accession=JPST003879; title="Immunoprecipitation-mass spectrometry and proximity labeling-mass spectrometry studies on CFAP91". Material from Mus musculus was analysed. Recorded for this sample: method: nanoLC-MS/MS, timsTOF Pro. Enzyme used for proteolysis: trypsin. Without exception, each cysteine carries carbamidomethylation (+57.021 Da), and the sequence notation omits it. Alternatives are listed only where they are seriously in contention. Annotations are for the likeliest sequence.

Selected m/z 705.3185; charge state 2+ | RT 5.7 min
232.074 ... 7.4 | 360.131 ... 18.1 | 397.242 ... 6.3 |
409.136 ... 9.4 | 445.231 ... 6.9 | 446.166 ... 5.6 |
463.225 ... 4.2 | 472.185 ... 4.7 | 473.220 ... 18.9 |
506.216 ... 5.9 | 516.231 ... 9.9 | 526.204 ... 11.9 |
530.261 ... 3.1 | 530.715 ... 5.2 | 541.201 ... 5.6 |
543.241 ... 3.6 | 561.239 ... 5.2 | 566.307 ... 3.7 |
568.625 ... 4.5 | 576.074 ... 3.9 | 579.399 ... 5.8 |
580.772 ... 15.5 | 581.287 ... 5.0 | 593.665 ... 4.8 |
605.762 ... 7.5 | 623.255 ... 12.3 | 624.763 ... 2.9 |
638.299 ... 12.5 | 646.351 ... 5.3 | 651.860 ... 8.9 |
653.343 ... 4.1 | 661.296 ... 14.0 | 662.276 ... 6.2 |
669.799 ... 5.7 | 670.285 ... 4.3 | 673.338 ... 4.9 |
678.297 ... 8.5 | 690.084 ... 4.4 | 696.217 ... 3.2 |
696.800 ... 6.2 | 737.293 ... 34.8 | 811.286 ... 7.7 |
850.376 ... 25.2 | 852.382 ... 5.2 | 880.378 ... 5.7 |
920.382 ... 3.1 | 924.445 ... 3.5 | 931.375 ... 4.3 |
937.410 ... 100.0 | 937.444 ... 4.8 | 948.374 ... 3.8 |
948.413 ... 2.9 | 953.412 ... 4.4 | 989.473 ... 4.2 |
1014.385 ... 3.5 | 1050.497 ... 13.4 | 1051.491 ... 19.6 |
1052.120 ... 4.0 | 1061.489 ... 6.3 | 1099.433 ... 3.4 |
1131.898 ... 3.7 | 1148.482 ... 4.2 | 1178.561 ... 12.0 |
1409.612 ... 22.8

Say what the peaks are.
232.074: b2
360.131: b3
463.225: y4
473.220: b4
580.772: y10-H2O^2
623.255: y5
661.296: y11-NH3^2
669.799: y11^2
673.338: b6
696.800: parent-NH3^2
737.293: y6
850.376: y7
920.382: y8-NH3
937.410: y8
1050.497: y9
1148.482: b10
1178.561: y10

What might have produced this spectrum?
ACQLSLNCNSSR
Conf.: 99%

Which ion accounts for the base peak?
The signal at m/z 937.410 corresponds to y8, namely the last 8 residues (SLNCNSSR), charge 1+.

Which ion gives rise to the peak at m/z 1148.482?
The ion observed at m/z 1148.482 is b10. It represents the first 10 residues (ACQLSLNCNS), charge 1+.

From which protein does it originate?
WD repeat-containing protein 35 (Wdr35, Q8BND3), residues 546 to 557.

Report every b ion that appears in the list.
b2, b3, b4, b6 and b10.